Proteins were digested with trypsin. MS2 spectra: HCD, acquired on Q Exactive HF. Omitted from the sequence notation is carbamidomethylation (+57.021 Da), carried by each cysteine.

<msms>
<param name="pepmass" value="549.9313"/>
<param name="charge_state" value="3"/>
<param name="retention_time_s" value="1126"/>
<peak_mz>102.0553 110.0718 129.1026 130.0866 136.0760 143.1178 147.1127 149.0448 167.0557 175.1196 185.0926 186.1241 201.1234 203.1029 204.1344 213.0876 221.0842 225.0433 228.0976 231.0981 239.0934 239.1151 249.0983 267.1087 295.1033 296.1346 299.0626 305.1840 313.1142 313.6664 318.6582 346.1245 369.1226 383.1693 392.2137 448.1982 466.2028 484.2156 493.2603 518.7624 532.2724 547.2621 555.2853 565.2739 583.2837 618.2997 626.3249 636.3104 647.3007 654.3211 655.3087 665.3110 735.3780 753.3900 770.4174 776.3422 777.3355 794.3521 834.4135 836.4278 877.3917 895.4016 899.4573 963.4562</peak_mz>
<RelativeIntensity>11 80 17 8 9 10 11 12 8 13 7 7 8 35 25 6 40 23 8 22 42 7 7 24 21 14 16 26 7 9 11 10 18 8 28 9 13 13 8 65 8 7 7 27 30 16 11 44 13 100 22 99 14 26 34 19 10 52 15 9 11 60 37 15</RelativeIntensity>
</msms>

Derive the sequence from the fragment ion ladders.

Neutral precursor mass: 1646.772 Da, from m/z 549.9313 at charge 3+.

Starting from water plus a proton (19.018), the y series reads from the C-terminus:
y1 147.1127: +128.0949 = K
y2 204.1344: +57.0217 = G
y3 305.1840: +101.0496 = T
y4 392.2137: +87.0297 = S
y5 493.2603: +101.0466 = T
y7 665.3110: +172.0507 = possibly D + G (order not shown)
y8 794.3521: +129.0411 = E
y9 895.4016: +101.0495 = T
The whole peptide (MH+) lies 752.38 above the last y ion, matching a gap, left open

b series, N-terminal residue first, counted from a proton (1.007):
b(n) 296.1346: +295.1273 = a gap, left open
b(n) 383.1693: +87.0347 = S
b(n) 484.2156: +101.0463 = T
b(n) 583.2837: +99.0681 = V
b(n) 654.3211: +71.0374 = A
b(n) 753.3900: +99.0689 = V

Together the steps give <295.1273>STVAVTE<172.0507>TSTGK, with each open stretch written as its mass.

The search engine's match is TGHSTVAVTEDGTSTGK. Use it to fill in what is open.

TGH weighs 295.128, for the gap of 295.1273.
DG weighs 172.048, for the gap of 172.0507.
Peptide mass: 1646.775 Da (calculated).

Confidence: confident, 99%
Peak assignments:
- immonium E, 102.0553
- immonium H, 110.0718
- y_1-H2O+, 129.1026
- y_1-NH3+, 130.0866
- y_1+, 147.1127
- y_2-H2O+, 186.1241
- int TV, 201.1234
- int TE-CO, 203.1029
- y_2+, 204.1344
- int TE-H2O, 213.0876
- int TE, 231.0981
- b_3+, 296.1346
- y_3+, 305.1840
- b_7-H2O++, 318.6582
- int TED, 346.1245
- b_4+, 383.1693
- y_4+, 392.2137
- b_5-H2O+, 466.2028
- b_5+, 484.2156
- y_5+, 493.2603
- y_6-H2O+, 532.2724
- a_6+, 555.2853
- b_6-H2O+, 565.2739
- b_6+, 583.2837
- a_7+, 626.3249
- b_7-H2O+, 636.3104
- y_7-H2O+, 647.3007
- b_7+, 654.3211
- y_7+, 665.3110
- b_8-H2O+, 735.3780
- b_8+, 753.3900
- y_8-H2O+, 776.3422
- y_8+, 794.3521
- b_9-H2O+, 836.4278
- y_9-H2O+, 877.3917
- y_9+, 895.4016